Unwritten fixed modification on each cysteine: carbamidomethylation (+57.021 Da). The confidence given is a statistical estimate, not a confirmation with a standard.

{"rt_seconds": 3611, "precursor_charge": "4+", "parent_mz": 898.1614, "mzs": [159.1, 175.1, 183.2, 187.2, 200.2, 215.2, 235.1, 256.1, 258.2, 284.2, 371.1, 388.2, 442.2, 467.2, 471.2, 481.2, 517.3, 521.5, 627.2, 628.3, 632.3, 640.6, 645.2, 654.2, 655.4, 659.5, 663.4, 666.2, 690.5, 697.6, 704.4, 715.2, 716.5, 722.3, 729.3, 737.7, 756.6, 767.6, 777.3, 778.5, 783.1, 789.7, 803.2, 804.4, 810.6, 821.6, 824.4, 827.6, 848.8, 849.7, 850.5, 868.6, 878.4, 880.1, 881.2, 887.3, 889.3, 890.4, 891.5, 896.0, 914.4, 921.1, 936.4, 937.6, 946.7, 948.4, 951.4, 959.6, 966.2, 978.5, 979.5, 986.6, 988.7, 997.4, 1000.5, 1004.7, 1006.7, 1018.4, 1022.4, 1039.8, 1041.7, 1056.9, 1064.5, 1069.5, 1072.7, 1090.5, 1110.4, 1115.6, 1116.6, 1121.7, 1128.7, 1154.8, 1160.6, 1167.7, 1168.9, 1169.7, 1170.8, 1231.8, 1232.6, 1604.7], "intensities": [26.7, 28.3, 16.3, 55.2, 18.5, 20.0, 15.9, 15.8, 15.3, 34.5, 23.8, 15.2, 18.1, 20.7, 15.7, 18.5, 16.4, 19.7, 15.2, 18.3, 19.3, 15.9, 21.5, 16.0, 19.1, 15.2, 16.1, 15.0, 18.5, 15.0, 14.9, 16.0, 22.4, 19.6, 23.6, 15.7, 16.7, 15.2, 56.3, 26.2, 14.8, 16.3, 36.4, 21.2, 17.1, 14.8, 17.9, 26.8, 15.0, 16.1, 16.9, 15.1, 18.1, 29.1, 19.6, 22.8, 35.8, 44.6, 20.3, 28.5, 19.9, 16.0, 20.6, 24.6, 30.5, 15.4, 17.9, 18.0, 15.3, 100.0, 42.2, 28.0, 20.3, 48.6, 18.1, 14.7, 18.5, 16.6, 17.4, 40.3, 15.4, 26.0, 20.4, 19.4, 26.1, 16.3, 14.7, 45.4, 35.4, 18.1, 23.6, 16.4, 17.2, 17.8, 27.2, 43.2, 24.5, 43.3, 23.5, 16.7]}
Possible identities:
1. TLAKPADSQESPGEWTTWFNIDHPGGQGDYER	high
Explained intensity: 31%
Source protein: Cartilage intermediate layer protein 1 (Cilp, Q66K08)
Residues the ladder does not order: T1-L2, A3-D7, S8-E10, P12-G13, E14-W15, F19-D22, P24-G25, G26-D29, Y30-E31
Assigned peaks: y9 at 978.5, a2 at 187.2, y17^2+ at 997.4, y10 at 1115.6, y21^2+ at 1231.8, y9 13C at 979.5, y14^2+ at 803.2, y10 13C at 1116.6, y16^2+ at 946.7, y15^2+ at 896.0, y1 at 175.1, Imm-W at 159.1, b11 at 1128.7, y3 at 467.2, b2 at 215.2, b10^2+ at 521.5, y7 at 824.4, y14 at 1604.7, y19^2+ at 1154.8, b10 at 1041.7, a3 at 258.2, b7 at 697.6, y21^3+ at 821.6

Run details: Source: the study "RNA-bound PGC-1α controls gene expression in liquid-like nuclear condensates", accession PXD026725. The origin of the sample is Mus musculus. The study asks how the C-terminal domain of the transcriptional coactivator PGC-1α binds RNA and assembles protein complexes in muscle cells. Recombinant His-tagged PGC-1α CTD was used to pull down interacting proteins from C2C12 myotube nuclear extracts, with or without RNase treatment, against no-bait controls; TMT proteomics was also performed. Protease used: trypsin. Fragment m/z values are accurate only to about 0.5.